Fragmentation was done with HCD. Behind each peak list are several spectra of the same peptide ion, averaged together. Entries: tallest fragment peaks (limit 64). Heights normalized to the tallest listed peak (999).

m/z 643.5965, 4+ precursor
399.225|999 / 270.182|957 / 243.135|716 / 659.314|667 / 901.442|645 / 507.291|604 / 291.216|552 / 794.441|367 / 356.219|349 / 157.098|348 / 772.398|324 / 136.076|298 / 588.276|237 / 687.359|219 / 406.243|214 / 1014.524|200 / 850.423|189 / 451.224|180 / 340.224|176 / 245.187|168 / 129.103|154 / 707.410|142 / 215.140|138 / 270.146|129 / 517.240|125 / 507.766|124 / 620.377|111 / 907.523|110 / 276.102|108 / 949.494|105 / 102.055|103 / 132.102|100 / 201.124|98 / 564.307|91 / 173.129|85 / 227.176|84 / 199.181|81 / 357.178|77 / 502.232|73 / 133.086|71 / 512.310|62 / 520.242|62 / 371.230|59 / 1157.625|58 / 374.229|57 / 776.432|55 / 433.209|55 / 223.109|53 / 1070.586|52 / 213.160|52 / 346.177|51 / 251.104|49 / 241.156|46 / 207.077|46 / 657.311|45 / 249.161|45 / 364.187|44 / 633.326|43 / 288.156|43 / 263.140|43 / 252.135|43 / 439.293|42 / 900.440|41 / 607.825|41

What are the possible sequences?
(itraq4)-EQDAALELLSSLSYISSITDK(itraq4) - 99%

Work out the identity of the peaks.
243.14 int(LE); 659.31 b5; 901.44 b7; 507.29 y3; 291.22 y1; 794.44 y6; 356.22 int(LEL); 772.40 b6; 136.08 imm Y; 588.28 b4; 406.24 y2; 1014.52 b8; 451.22 int(SLSY); 707.41 y5; 215.14 int(IT); 270.15 int(LSS-18); 517.24 b3; 620.38 y4; 907.52 y7; 102.06 imm E; 201.12 int(LS); 173.13 int(LS-28); 227.18 int(LL); 199.18 int(LL-28); 1157.63 y9; 776.43 y6-18; 223.11 int(SY-28); 1070.59 y8; 346.18 int(LSY-18); 251.10 int(SY); 364.19 int(LSY); 288.16 int(LSS)